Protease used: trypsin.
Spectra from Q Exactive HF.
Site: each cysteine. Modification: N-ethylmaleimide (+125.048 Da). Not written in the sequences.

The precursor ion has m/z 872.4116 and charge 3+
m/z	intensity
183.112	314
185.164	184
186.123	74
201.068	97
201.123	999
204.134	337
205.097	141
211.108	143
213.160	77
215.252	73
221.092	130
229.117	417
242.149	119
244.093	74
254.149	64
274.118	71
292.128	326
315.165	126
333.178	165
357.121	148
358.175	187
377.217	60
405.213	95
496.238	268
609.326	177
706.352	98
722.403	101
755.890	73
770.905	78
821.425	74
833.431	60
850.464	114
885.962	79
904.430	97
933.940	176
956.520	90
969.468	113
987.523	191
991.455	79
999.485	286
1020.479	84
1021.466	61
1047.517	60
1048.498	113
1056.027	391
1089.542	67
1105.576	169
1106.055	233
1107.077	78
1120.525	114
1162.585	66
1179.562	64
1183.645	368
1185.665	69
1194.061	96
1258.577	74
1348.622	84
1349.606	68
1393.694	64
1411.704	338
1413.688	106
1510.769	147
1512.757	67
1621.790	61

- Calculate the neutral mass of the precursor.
  2614.213 Da, the result of (m/z minus 1.00728) times 3.

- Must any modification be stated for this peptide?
  No, nothing to report.

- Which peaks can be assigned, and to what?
  201.123 (a2); 229.117 (b2); 1183.645 (y10); 1411.704 (y11); 204.134 (y2); 292.128 (internal FGS); 496.238 (y4); 987.523 (y8); 358.175 (b3-H2O); 609.326 (y5); 933.940 (y14++); 333.178 (y3); 357.121 (internal CQ); 1510.769 (y12); 211.108 (b2-H2O); 205.097 (internal FG); 315.165 (y3-H2O); 242.149 (internal QI); 1120.525 (y19++); 850.464 (y7); 1048.498 (y17++); 969.468 (y15++); 722.403 (y6); 706.352 (y11++); 1194.061 (y20++); 186.123 (y2-H2O); 755.890 (y12++); 274.118 (internal FGS-H2O); 1393.694 (y11-H2O); 1621.790 (y13-NH3); 833.431 (y7-NH3)

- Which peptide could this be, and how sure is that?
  {"EVFGSGTACQVCPVHQILYEGK": "99%"}

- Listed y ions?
  y2, y3, y4, y5, y6, y7, y8, y10, y11, y12, y14, y15, y17, y19 and y20.